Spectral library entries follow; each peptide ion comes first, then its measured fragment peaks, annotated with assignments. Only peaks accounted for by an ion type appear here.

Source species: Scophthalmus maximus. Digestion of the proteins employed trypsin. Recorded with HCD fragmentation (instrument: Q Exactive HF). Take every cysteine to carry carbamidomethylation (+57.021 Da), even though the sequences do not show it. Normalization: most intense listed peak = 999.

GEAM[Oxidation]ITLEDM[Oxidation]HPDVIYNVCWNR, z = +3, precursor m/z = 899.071
(1089.499 999)[y17^2] (1146.037 520)[y18^2] (1435.681 502)[y11] (405.144 403)[b4] (258.109 380)[b3]
(1038.967 333)[y16^2] (1011.448 303)[y7] (982.432 280)[y15^2] (219.080 275)[int AM[Oxidation]] (187.071 257)[b2]
(1114.036 221)[y18-CH4SO^2] (454.230 190)[b5-CH4SO] (860.395 186)[y13^2] (490.233 171)[a5] (918.408 165)[y14^2+i]
(848.376 136)[y6] (635.271 136)[y4] (877.739 136)[p-CH4SO^3] (1223.595 126)[y9] (518.229 122)[b5]
(110.071 116)[Imm-H] (159.076 116)[a2] (917.904 114)[y14^2] (233.132 105)[int M[Oxidation]I-CO] (828.392 103)[y13-CH4SO^2]
(136.076 95)[Imm-Y] (973.428 93)[y15-H2O^2] (1080.490 91)[y17-H2O^2] (1137.524 89)[y18-NH3^2] (175.119 89)[y1]
(387.134 80)[b4-H2O] (1187.554 77)[y19-CH4SO^2] (786.866 69)[y12^2] (734.344 68)[y5] (261.127 66)[int M[Oxidation]I]
(1338.632 62)[y10] (1219.558 60)[y19^2] (718.348 58)[y11^2]
Match confidence: very high, 99%

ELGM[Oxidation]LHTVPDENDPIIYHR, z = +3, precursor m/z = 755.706
(798.467 999)[y6] (399.736 659)[y6^2] (588.326 616)[y4] (475.240 431)[y3] (879.440 420)[b8-H2O]
(571.200 336)[int PDEND] (897.435 294)[b8] (175.119 269)[y1] (701.413 268)[y5] (215.139 267)[a2]
(342.130 185)[int PDE] (183.150 182)[int PI-CO] (1368.661 162)[y11] (685.329 161)[y11^2+i] (750.037 158)[p-NH3^3]
(684.829 150)[y11^2] (213.087 149)[int PD] (211.145 135)[int PI] (913.491 121)[y7] (734.360 119)[y12^2]
(1467.647 115)[b13] (1109.518 109)[b10] (1027.522 108)[y8] (312.180 105)[y2] (1450.637 104)[b13-NH3]
(457.250 95)[y7^2] (1449.619 89)[b13-H2O] (782.855 89)[b14^2] (136.076 86)[Imm-Y] (697.328 84)[b6]
(225.123 83)[b2-H2O] (780.380 83)[b7-H2O] (110.072 83)[Imm-H] (1403.641 80)[b13-CH4SO] (197.129 76)[int VP]
(570.278 73)[y9-NH3^2] (1238.591 70)[b11] (853.424 68)[y14^2] (676.323 66)[y11-NH3^2]
Match confidence: very high, 99%